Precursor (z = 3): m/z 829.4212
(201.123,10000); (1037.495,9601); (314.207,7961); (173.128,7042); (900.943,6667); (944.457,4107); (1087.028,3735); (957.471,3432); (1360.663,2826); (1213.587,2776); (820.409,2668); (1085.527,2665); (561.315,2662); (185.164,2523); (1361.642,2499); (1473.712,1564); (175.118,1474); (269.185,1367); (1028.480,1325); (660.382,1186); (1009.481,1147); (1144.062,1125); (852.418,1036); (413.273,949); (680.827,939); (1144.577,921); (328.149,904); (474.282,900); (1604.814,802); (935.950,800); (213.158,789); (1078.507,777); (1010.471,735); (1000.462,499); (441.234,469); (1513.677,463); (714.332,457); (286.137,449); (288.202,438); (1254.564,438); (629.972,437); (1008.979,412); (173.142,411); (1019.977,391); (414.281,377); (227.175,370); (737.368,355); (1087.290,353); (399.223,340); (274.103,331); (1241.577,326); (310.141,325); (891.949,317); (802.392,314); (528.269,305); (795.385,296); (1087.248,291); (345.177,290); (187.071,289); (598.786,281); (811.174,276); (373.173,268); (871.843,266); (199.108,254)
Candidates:
1) SLLVGESPTELFQQHC[Carbamidomethyl]VSWLR - 0.99
Elemental formula: C111H172N30O33S; Calculated mass: 2485.2424 Da; Mass error: -0.2 ppm; Bond coverage: 18 of 20
Annotated peaks:
(201.123,10000) = b2; (1037.495,9601) = y17++; (314.207,7961) = b3; (173.128,7042) = a2; (900.943,6667) = y14++; (944.457,4107) = y15++; (1087.028,3735) = y18++; (957.471,3432) = y7; (1360.663,2826) = y10; (1213.587,2776) = y9; (820.409,2668) = y6; (1085.527,2665) = y8; (561.315,2662) = y4; (185.164,2523) = LV-CO internal; (1361.642,2499) = n/a; (1473.712,1564) = n/a; (175.118,1474) = y1; (269.185,1367) = n/a; (1028.480,1325) = y17-H2O++; (660.382,1186) = y5; (1009.481,1147) = n/a; (1144.062,1125) = n/a; (852.418,1036) = y13++; (413.273,949) = b4; (680.827,939) = y10++; (1144.577,921) = n/a; (328.149,904) = PTE internal; (474.282,900) = y3; (1604.814,802) = n/a; (935.950,800) = y15-NH3++; (213.158,789) = LV internal; (1078.507,777) = y18-NH3++; (1010.471,735) = n/a; (1000.462,499) = y16-NH3++; (441.234,469) = PTEL internal; (1513.677,463) = n/a; (714.332,457) = n/a; (286.137,449) = VGE internal; (288.202,438) = y2; (1254.564,438) = n/a; (629.972,437) = n/a; (1008.979,412) = y16++; (173.142,411) = n/a; (1019.977,391) = n/a; (414.281,377) = n/a; (227.175,370) = LL internal; (737.368,355) = y11++; (1087.290,353) = n/a; (399.223,340) = LVGE internal; (274.103,331) = GES internal; (1241.577,326) = n/a; (310.141,325) = PTE-H2O internal; (891.949,317) = y14-H2O++; (802.392,314) = y6-H2O; (528.269,305) = n/a; (795.385,296) = n/a; (1087.248,291) = n/a; (345.177,290) = n/a; (187.071,289) = GE internal; (598.786,281) = y9-NH3++; (811.174,276) = n/a; (373.173,268) = VGES internal; (871.843,266) = n/a; (199.108,254) = PT internal

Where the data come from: The biological source of the sample is Homo sapiens. Recorded for this sample: strain: K562; treatment: none (nuclear proteome); extract: nuclear extract, FASP digest; method: label-free, SAX fractionation; fraction: SAX pH 4. Dissociation method: HCD.